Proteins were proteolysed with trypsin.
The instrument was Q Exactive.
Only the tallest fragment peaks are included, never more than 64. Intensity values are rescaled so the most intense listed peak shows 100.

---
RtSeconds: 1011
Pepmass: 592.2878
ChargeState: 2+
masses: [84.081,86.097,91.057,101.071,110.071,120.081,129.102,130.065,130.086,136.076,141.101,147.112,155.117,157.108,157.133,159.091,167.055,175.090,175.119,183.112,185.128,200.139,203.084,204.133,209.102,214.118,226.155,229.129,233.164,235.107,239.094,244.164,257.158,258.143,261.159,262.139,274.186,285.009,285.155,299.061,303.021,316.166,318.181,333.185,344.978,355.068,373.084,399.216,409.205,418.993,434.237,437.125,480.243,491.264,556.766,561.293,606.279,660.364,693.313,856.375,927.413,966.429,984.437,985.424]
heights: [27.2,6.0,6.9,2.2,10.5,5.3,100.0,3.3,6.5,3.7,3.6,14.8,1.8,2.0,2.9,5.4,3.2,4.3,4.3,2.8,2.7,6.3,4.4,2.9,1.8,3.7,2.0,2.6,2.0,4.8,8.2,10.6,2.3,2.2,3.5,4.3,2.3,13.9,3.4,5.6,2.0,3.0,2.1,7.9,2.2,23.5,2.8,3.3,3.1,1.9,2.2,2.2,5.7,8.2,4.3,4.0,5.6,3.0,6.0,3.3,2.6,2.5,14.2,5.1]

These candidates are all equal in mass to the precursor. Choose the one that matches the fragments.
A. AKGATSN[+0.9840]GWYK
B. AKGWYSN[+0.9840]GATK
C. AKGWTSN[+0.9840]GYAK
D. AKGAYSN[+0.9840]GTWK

Answer D: AKGAYSN[+0.9840]GTWK. Per candidate, the matched b and y ions number 7 for A, 6 for B, 8 for C and 11 for D.

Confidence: 95%
Annotation: 147.112 -> y1; 333.185 -> y2; 434.237 -> y3; 606.279 -> y5; 856.375 -> y7; 927.413 -> y8; 984.437 -> y9; 556.766 -> y10^2; 200.139 -> b2; 257.158 -> b3; 491.264 -> b5; 693.313 -> b7; 129.102 -> y1-18; 130.086 -> y1-17; 316.166 -> y2-17; 966.429 -> y9-18; 183.112 -> b2-17; 84.081 -> immonium K-17; 136.076 -> immonium Y; 159.091 -> immonium W